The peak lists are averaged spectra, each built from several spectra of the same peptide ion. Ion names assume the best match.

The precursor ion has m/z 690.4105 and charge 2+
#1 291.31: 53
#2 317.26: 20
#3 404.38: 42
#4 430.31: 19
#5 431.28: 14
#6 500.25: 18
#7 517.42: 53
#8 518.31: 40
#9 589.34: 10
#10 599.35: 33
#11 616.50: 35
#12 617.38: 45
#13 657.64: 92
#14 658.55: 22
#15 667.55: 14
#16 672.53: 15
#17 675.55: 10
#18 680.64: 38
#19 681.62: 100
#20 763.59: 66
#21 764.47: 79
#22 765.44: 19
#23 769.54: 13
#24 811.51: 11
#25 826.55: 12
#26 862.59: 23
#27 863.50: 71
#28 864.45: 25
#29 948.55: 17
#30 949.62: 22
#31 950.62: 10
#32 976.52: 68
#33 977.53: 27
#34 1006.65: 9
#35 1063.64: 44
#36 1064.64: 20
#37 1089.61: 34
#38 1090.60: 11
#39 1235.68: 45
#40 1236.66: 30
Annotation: 681.62 -> prec-H2O^2+ | 764.47 -> b7 | 863.50 -> b8 | 976.52 -> b9 | 763.59 -> y5 | 517.42 -> y3 | 291.31 -> y1 | 617.38 -> b6 | 1063.64 -> y9 | 404.38 -> y2 | 616.50 -> y4 | 1089.61 -> b10 | 599.35 -> b6-H2O | 977.53 -> b9 13C | 864.45 -> b8 13C | 862.59 -> y6 | 949.62 -> y7 | 1064.64 -> y9 13C | 317.26 -> b2 | 765.44 -> b7 13C | 500.25 -> b5-H2O | 948.55 -> a9 | 431.28 -> b4 | 1090.60 -> b10 13C | 950.62 -> y7 13C | 589.34 -> a6 | 1006.65 -> y8
Peptide call: [+144.1021]-GDGGSVFVLIK[+144.1021] (0.99)
Modifications: an iTRAQ 4-plex tag on the N-terminus and an iTRAQ 4-plex tag on K11
Molecular formula: C58[13C]6H106N14[15N]2O17
Monoisotopic mass: 1378.8064 Da
Taxon: Arabidopsis thaliana

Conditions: The sample material stems from Arabidopsis thaliana. Fragmentation was done with CID. Fragment tolerance: 0.5 m/z.